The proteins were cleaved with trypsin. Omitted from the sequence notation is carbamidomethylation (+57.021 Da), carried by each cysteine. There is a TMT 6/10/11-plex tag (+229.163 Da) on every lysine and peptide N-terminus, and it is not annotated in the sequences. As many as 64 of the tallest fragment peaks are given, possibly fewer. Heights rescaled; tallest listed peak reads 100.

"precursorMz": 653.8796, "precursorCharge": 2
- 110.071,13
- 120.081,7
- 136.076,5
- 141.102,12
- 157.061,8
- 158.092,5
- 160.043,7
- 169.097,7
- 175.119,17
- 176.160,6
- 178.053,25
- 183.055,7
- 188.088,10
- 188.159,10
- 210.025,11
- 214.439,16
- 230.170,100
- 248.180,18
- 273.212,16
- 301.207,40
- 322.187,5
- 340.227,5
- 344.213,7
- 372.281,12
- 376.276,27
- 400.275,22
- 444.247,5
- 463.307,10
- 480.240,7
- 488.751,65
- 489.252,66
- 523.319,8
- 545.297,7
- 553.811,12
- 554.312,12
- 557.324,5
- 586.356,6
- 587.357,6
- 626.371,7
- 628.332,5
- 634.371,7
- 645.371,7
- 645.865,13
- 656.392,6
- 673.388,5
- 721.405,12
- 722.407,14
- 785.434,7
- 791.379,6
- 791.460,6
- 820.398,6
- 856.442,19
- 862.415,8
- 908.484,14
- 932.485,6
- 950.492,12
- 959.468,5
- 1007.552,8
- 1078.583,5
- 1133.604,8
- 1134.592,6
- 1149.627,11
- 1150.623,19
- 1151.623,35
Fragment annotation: 376.276: y1 +K | 463.307: y2 +S | 634.371: y4 +GN | 721.405: y5 +S | 301.207: b1 +A | 400.275: b2 +V | 586.356: b3 +W | 673.388: b4 +S | 273.212: a1 | 372.281: a2 | 645.371: precursor-NH3 2+ | 230.170: cleaved tag
Leading candidate: AVWSGNSK - almost certain
Modified residues: only the fixed ones; Calculated monoisotopic mass: 1305.7447 Da; Residues whose order the peaks leave open: G5-N6